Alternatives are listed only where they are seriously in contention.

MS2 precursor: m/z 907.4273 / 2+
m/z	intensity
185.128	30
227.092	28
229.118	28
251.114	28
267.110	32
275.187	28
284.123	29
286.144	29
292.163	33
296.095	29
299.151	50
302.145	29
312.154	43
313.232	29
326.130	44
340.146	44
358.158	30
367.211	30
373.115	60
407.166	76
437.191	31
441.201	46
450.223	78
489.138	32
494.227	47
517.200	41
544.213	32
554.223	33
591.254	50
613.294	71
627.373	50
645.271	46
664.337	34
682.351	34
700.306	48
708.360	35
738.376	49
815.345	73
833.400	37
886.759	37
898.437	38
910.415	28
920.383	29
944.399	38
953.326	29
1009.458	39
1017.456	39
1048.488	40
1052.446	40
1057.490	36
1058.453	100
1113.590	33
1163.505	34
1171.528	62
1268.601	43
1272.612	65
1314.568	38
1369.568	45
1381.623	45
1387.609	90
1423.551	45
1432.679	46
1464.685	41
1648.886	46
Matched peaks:
mz,ion
450.223,y4
613.294,y5 +Y
700.306,y6 +S
815.345,y7 +D
944.399,y8 +E
1058.453,y9 +N
1171.528,y10 +L
1272.612,y11 +T
1387.609,y12 +D
185.128,b2 +IA
1369.568,y12-H2O
738.376,b13-NH3++
898.437,prec-H2O++
494.227,DSYK internal
Possible identities:
* IAELDTLNEDSYKDST [0.99]
Error: +7.5 ppm
Share of listed intensity explained: 31%
Cleavages seen: 10 of 15
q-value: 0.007
Observed mass: 1812.840 Da
Residues the ladder does not order: I1-A2, E3-L4, K13-T16

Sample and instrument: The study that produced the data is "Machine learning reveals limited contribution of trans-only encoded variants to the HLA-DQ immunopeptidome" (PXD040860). Sampled organism(s): Homo sapiens. The sample: run type: fraction series; strain: IHW09093; material: HLA-homozygous B lymphoblastoid cells; medium: RPMI with 15% fetal bovine serum and sodium pyruvate; extract: HLA-DQ-bound peptides (SPVL3 antibody affinity eluate); fraction: RP-HPLC fraction 20. Peptides analyzed as is, no protease digest. The instrument was TripleTOF 5600.